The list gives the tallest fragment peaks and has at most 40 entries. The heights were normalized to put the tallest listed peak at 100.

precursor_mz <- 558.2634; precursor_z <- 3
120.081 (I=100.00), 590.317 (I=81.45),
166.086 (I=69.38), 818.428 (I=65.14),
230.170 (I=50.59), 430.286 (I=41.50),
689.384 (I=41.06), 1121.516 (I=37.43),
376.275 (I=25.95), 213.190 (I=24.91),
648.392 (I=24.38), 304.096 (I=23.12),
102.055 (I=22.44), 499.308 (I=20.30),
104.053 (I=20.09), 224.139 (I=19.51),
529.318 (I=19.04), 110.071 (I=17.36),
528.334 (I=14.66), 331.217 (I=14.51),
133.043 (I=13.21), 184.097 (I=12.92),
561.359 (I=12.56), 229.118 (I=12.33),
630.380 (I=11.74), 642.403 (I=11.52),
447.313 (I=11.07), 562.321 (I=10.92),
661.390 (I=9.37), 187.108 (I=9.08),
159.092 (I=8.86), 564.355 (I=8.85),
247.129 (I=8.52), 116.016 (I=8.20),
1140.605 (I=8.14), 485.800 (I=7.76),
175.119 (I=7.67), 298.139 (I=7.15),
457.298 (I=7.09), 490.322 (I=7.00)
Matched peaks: y1 +F at 166.09 | b1 +[+229.1629]-T at 331.22 | b2 +V at 430.29 | b3 +C[+57.0215] at 590.32 | b4 +V at 689.38 | b5 +E at 818.43 | b8 +MGD at 1121.52 | a3 at 562.32 | a4 at 661.39 | int VE at 229.12 | int MGD at 304.10 | E immonium at 102.06 | M immonium at 104.05 | F immonium at 120.08 | C(cam) immonium at 133.04 | cleaved tag at 230.17
ID: [+229.1629]-TVC[+57.0215]VEMGDVESAF
Certainty: very high
Molecular formula: C68[13C]4H114N15[15N]O25S2 | Calculated mass: 1671.7687 Da | Precursor error: -0.2 ppm | Bonds covered: 7 of 12 | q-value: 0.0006 | From protein: 4-trimethylaminobutyraldehyde dehydrogenase (ALDH9A1, P49189) | Residues: 482-494 | Measured neutral mass: 1671.768 Da | Residues the ladder does not order: M6-D8, V9-A12

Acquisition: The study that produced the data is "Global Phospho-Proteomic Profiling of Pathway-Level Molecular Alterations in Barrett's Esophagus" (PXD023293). In terms of species, the sample is from Homo sapiens. Sample conditions: material: esophageal biopsy; multiplexed: Barrett's esophagus, paired adjacent normal and non-Barrett's control biopsies. enzyme=trypsin. Instrument | Q Exactive HF-X. Charge deconvolution was applied to those fragments whose charge was readable.